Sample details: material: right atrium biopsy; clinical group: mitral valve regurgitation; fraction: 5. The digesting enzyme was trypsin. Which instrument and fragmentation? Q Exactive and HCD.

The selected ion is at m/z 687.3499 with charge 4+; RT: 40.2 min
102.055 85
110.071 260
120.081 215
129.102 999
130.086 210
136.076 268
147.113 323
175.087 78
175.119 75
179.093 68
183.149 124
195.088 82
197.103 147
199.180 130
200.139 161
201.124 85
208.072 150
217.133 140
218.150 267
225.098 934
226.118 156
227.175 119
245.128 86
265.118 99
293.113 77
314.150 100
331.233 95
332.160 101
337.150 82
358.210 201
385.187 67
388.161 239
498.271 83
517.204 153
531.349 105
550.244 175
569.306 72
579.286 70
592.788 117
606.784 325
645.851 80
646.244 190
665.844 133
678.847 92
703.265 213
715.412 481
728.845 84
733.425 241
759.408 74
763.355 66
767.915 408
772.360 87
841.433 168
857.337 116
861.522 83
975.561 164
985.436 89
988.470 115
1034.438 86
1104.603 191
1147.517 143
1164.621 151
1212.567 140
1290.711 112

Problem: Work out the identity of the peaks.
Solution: 102.055 imm(E), 110.071 imm(H), 120.081 imm(F), 129.102 y(1)-H2O+, 130.086 y(1)-NH3+, 136.076 imm(Y), 147.113 y(1)+, 197.103 a(2)+, 199.180 LL-CO internal, 200.139 y(2)-H2O+, 201.124 y(2)-NH3+, 217.133 PF-CO internal, 218.150 y(2)+, 225.098 b(2)+, 227.175 LL internal, 245.128 PF internal, 265.118 YE-CO internal, 293.113 YE internal, 314.150 PFS-H2O internal, 331.233 y(3)+, 332.160 PFS internal, 358.210 y(6)-H2O++, 388.161 b(3)+, 517.204 b(4)+, 531.349 y(5)+, 550.244 b(10)++, 606.784 b(11)++, 645.851 y(11)++, 646.244 b(5)+, 703.265 b(6)+, 715.412 y(6)-H2O+, 728.845 b(13)++, 733.425 y(6)+, 759.408 y(13)-NH3++, 763.355 b(14)-H2O++, 767.915 y(13)++, 772.360 b(14)++, 841.433 y(22)+++, 857.337 b(8)+, 861.522 y(7)+, 975.561 y(8)+, 985.436 b(9)+, 1104.603 y(9)+, 1212.567 b(11)+, 1290.711 y(11)+

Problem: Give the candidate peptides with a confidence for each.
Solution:
  SHYEEGPGKNLPFSVENKW[Oxidation]SLLAK	very likely

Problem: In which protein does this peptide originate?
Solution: Cytochrome c oxidase subunit 7C, mitochondrial (COX7C, P15954), residues 17 to 40.

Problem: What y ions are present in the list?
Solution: y1, y2, y3, y5, y6, y7, y8, y9, y11, y13 and y22.